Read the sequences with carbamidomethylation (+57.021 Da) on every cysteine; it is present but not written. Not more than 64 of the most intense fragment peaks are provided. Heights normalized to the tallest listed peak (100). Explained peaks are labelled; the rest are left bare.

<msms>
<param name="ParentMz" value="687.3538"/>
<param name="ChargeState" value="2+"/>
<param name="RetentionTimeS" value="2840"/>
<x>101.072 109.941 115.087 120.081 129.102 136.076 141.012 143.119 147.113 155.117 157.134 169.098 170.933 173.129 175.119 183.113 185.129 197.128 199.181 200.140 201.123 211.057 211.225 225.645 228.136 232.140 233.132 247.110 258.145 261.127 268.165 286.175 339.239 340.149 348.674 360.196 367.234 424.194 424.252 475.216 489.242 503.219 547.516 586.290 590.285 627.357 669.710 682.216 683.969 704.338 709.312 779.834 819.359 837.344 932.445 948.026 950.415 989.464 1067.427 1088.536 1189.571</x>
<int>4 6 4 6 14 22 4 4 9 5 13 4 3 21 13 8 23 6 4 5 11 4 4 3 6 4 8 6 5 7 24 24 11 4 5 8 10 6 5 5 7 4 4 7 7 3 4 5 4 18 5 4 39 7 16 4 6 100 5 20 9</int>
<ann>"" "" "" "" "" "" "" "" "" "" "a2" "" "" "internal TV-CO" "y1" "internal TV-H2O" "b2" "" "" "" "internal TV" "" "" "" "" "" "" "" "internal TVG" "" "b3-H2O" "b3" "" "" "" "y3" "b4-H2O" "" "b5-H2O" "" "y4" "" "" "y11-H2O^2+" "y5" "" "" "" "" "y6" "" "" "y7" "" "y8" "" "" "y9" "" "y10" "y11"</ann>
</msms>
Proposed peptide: LATVGLDNTEANR
Conf.: 0.99
Other contenders: none
Formula: C56H96N18O22 | Explained intensity: 63% | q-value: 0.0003 | Source protein: Fructose-bisphosphate aldolase (AXG93_684s1190, A0A176W6T7) | Taxon: Marchantia polymorpha | Measured neutral mass: 1372.693 Da

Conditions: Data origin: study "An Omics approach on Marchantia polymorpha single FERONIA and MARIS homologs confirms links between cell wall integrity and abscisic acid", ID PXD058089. Taxon: Marchantia polymorpha. Conditions of this sample: run type: fraction series; material: thallus with rhizoids; pooled conditions: Tak-1, Tak-2, Mpfer-1, Mpmri-1; extract: strong cation exchange fractionation; fraction: SCX fraction 5. Enzyme: trypsin. Instrument: Q Exactive Plus; fragmentation: HCD.